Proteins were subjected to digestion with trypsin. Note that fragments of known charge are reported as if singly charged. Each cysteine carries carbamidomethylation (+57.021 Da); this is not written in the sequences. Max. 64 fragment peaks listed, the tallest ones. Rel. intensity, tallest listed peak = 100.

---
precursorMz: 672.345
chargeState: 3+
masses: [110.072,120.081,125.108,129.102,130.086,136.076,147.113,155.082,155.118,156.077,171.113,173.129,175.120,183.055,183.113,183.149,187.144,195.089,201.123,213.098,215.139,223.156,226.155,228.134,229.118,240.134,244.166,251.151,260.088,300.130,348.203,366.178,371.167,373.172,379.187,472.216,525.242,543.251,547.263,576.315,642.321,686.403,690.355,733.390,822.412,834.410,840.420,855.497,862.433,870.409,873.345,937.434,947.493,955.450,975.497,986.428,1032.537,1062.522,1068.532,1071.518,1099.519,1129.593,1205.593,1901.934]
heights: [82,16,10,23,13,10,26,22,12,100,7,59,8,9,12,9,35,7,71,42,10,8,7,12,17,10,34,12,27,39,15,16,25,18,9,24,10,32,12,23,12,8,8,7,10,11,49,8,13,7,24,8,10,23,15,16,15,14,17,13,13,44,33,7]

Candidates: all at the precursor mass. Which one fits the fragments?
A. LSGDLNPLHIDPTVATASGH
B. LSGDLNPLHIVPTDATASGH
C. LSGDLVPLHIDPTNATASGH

Option: A; peptide: LSGDLNPLHIDPTVATASGH. For the b and y ions, the match counts are 15 for A, 13 for B and 9 for C.

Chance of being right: 99%
Fragment ions: 110.072: imm H, 156.077: y1, 171.113: int(VA), 173.129: a2, 183.113: b2-H2O, 195.089: y2-H2O, 201.123: b2, 213.098: y2, 223.156: int(LH-CO), 228.134: int(LN), 229.118: int(DL), 240.134: b3-H2O, 251.151: int(LH), 260.088: int(SGD), 300.130: y3, 348.203: int(PLH), 366.178: int(HID), 371.167: y4, 373.172: b4, 472.216: y5, 525.242: y6-H2O, 543.251: y6, 576.315: int(PLHID), 642.321: y7, 822.412: y9-H2O, 840.420: y9, 937.434: y10-H2O, 947.493: b9, 955.450: y10, 1068.532: y11, 1205.593: y12, 1901.934: y19